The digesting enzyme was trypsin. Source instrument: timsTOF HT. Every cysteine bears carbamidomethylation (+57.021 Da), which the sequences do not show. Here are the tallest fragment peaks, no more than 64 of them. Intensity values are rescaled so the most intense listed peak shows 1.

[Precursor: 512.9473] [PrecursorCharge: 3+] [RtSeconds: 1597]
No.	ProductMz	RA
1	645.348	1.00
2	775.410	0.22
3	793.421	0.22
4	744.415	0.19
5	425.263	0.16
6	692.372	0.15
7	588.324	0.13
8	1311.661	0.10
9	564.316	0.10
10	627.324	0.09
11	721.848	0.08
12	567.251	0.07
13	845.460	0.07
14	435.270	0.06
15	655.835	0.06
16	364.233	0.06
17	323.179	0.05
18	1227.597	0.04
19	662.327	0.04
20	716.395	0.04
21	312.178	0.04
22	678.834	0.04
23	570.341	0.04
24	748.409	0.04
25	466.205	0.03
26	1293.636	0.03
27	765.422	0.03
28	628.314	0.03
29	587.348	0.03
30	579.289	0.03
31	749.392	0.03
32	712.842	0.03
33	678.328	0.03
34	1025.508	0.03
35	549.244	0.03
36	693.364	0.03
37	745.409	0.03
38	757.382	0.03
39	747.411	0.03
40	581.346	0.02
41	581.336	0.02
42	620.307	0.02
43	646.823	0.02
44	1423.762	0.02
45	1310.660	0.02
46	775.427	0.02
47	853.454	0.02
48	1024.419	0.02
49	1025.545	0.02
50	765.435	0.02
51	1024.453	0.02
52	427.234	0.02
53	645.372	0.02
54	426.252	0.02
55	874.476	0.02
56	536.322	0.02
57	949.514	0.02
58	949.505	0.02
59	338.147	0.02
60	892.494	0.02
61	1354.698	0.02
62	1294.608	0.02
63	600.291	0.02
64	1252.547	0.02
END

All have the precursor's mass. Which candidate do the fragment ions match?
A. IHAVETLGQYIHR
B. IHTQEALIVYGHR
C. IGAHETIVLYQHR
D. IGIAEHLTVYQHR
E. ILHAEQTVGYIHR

Choose E, ILHAEQTVGYIHR.

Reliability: 0.99
Fragment ions: 312.178 = y2; 323.179 = y5^2; 338.147 = int HAE; 364.233 = b3; 425.263 = y3; 435.270 = b4; 466.205 = int HAEQ; 536.322 = a5; 564.316 = b5; 588.324 = y4; 628.314 = y5-NH3; 645.348 = y5; 646.823 = y11-H2O^2; 655.835 = y11^2; 692.372 = b6; 744.415 = y6; 765.422 = a7; 775.410 = b7-H2O; 793.421 = b7; 845.460 = y7; 874.476 = b8-H2O; 892.494 = b8; 949.514 = b9; 1293.636 = y11-NH3; 1310.660 = y11; 1423.762 = y12